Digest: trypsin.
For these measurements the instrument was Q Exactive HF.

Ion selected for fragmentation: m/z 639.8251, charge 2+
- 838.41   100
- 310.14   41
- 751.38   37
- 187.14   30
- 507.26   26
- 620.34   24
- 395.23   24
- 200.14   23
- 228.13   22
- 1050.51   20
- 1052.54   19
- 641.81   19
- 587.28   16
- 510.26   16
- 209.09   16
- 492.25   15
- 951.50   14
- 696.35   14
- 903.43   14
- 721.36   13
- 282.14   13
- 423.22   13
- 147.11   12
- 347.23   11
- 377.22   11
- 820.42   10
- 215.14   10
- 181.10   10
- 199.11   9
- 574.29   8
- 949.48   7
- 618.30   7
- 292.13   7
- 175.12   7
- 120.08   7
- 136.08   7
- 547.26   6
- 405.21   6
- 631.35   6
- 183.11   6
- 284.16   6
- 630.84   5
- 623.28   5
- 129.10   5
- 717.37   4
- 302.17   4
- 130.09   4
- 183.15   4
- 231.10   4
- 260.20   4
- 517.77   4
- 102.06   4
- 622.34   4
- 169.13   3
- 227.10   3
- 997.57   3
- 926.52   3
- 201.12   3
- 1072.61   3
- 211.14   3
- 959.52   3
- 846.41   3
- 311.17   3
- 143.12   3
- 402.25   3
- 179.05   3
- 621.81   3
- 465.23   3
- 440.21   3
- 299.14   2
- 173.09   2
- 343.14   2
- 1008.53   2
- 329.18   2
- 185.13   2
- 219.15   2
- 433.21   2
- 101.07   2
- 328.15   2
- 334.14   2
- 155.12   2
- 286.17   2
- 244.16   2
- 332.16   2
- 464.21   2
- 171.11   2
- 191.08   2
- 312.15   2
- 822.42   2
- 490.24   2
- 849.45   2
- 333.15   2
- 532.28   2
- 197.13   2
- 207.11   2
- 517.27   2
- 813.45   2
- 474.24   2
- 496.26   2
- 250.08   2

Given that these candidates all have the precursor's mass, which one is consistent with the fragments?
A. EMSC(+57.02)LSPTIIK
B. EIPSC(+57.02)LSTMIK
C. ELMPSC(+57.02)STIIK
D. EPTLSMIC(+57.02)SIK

EPTLSMIC(+57.02)SIK, choice D.

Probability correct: 0.99
Assignments: 102.06 -> a1+, 129.10 -> y1-H2O+, 130.09 -> y1-NH3+, 147.11 -> y1+, 183.11 -> internal LS-H2O, 187.14 -> internal TL-CO, 197.13 -> internal TL-H2O, 199.11 -> a2+, 201.12 -> internal LS, 209.09 -> b2-H2O+, 215.14 -> internal TL, 227.10 -> b2+, 260.20 -> y2+, 284.16 -> internal TLS-H2O, 302.17 -> internal TLS, 310.14 -> b3-H2O+, 328.15 -> b3+, 332.16 -> internal LSM, 347.23 -> y3+, 423.22 -> b4-H2O+, 433.21 -> internal TLSM, 474.24 -> internal IC(+57.02)SI, 490.24 -> y4-NH3+, 507.26 -> y4+, 510.26 -> b5-H2O+, 517.77 -> y9-H2O++, 620.34 -> y5+, 751.38 -> y6+, 838.41 -> y7+, 951.50 -> y8+, 1052.54 -> y9+